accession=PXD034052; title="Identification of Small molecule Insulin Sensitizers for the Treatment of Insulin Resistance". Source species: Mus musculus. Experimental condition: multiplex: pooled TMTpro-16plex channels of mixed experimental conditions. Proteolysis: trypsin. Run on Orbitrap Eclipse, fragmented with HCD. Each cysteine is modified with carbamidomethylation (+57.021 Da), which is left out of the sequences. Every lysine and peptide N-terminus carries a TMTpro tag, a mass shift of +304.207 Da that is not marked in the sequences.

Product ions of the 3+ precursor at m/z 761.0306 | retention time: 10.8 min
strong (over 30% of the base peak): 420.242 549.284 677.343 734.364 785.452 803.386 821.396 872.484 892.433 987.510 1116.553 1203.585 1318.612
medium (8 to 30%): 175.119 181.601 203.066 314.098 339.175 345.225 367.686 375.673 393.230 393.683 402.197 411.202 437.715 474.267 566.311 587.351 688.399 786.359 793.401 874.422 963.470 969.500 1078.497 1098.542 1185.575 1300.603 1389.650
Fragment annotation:
| m/z | ion |
|---|---|
| 175.119 | y1 +R |
| 345.225 | y3 +AV |
| 474.267 | y4 +E |
| 587.351 | y5 +I |
| 688.399 | y6 +T |
| 785.452 | y7 +P |
| 393.230 | y7²⁺ |
| 872.484 | y8 +S |
| 987.510 | y9 +D |
| 1116.553 | y10 +E |
| 1203.585 | y11 +S |
| 1318.612 | y12 +D |
| 1389.650 | y13 +A |
| 420.242 | b1 +D |
| 549.284 | b2 +E |
| 677.343 | b3 +Q |
| 734.364 | b4 +G |
| 821.396 | b5 +S |
| 892.433 | b6 +A |
| 963.470 | b7 +A |
| 1078.497 | b8 +D |
| 969.500 | y9-H2O |
| 1098.542 | y10-H2O |
| 1185.575 | y11-H2O |
| 1300.603 | y12-H2O |
| 803.386 | b5-H2O |
| 874.422 | b6-H2O |
| 793.401 | a5 |
| 203.066 | internal-DS |
Call: DEQGSAADSEDSPTIEAVR (confident)
PTMs: only the fixed ones
Molecular formula: C86[13C]7H150N24[15N]2O40
Calculated monoisotopic mass: 2280.0678 Da
Precursor mass error: +0.9 ppm
Intensity explained: 85%
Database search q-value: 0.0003
Taxon: Mus musculus